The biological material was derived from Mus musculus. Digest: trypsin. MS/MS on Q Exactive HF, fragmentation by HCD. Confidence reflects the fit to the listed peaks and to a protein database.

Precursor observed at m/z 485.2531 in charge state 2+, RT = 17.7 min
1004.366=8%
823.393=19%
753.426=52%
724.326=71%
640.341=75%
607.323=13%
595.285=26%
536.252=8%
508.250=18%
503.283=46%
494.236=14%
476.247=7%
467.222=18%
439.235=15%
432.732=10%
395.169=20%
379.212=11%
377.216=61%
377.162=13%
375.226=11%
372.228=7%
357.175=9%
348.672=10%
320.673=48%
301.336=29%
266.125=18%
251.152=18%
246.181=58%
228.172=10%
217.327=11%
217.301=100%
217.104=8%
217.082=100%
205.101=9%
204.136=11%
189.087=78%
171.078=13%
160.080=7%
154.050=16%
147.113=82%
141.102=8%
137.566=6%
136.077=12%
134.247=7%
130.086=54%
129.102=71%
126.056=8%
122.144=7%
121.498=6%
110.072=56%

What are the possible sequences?
- SELHQEVK: very high, 99%

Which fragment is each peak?
147.11 -> y1 +K; 246.18 -> y2 +V; 375.23 -> y3 +E; 503.28 -> y4 +Q; 640.34 -> y5 +H; 320.67 -> y5²⁺; 753.43 -> y6 +L; 377.22 -> y6²⁺; 217.08 -> b2 +SE; 467.22 -> b4 +LH; 595.29 -> b5 +Q; 724.33 -> b6 +E; 823.39 -> b7 +V; 129.10 -> y1-H2O; 130.09 -> y1-NH3; 228.17 -> y2-H2O; 432.73 -> y7-H2O²⁺; 189.09 -> a2; 476.25 -> precursor-H2O²⁺; 251.15 -> int(LH); 266.13 -> int(HQ); 357.18 -> int(QEV); 379.21 -> int(LHQ); 395.17 -> int(HQE); 494.24 -> int(HQEV); 508.25 -> int(ELHQ); 110.07 -> imm H